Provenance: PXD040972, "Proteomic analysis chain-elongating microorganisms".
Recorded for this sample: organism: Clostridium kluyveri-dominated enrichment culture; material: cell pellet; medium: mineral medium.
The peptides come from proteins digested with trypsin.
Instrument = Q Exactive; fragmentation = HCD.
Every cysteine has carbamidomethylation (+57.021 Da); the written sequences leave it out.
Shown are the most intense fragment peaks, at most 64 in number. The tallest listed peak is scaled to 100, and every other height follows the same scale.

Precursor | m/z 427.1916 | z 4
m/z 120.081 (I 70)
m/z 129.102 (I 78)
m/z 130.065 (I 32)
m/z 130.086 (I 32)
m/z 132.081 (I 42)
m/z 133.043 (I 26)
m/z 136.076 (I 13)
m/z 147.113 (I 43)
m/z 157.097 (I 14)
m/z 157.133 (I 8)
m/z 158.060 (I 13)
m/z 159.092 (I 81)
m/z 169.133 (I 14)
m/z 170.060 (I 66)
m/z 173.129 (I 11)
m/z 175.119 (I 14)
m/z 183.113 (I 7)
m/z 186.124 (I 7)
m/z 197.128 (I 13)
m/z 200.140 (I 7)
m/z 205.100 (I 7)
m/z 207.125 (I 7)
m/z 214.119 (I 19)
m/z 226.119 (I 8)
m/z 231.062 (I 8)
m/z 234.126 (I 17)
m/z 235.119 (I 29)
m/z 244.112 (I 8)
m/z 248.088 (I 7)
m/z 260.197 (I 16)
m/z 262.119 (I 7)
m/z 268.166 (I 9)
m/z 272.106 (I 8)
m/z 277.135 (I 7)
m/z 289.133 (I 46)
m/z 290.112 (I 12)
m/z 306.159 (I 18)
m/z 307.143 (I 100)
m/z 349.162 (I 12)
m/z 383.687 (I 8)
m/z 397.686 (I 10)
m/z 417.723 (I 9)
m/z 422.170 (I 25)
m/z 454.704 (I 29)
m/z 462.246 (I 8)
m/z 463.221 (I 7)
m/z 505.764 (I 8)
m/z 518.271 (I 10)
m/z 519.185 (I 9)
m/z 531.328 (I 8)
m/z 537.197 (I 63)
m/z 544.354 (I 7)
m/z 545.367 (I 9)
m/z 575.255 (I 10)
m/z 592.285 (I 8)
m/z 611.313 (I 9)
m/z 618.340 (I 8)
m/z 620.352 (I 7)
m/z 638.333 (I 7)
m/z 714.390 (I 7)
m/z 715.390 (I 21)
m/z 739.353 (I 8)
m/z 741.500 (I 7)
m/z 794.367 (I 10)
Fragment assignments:
- y2, 307.143
- Imm-W, 159.092
- y1-H2O, 129.102
- Imm-F, 120.081
- y4, 537.197
- y2-H2O, 289.133
- y1, 147.113
- y1-NH3, 130.086
- b7-NH3++, 454.704
- internal PH, 235.119
- Imm-C(cam), 133.043
- y3, 422.170
- a2, 306.159
- internal PHN, 349.162
- b6-NH3, 794.367
- b6-NH3++, 397.686
- y4-H2O, 519.185
- internal PHNL, 462.246
- internal DD, 231.062
- b7++, 463.221
- internal PH-CO, 207.125
Ranked matches:
1. WFDKPHNLMDDCK - 90%
Monoisotopic mass: 1704.7388 Da | Intensity explained: 57% | Measured neutral mass: 1704.737 Da